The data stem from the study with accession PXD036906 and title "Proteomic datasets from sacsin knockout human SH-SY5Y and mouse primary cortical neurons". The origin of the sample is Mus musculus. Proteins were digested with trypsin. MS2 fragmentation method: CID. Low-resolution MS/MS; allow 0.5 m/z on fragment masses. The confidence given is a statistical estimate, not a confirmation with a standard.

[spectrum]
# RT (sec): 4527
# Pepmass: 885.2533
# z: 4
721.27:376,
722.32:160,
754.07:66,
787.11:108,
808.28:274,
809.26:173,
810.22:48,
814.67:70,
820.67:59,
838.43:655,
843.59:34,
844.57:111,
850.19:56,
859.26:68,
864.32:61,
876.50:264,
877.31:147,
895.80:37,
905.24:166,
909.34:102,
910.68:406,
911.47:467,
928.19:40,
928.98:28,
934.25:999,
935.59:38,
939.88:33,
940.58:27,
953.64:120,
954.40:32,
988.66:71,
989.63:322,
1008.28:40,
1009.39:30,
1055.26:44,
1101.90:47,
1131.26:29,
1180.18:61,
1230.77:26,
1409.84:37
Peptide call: [TMT6plex]-SEPK[TMT6plex]PSGPGAGGGVGLVAPGAGVTAVTSPFTK[TMT6plex] (90%)
Mods: a TMT 6/10/11-plex tag on the N-terminus, a TMT 6/10/11-plex tag on K4 and a TMT 6/10/11-plex tag on K32; Elemental formula: C150[13C]12H264N37[15N]3O47; Error: +0.8 ppm; Intensity explained: 22%; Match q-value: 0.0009; Taxon: Mus musculus; Observed mass: 3536.984 Da; Order taken from the database: S1-V17, A18-A25, P29-K32
Labelled peaks:
y4 721.27
y4 isotope 722.32
y5 808.28
y5 isotope 809.26
y6 909.34
b17++ 953.64
y7 1008.28
y7 isotope 1009.39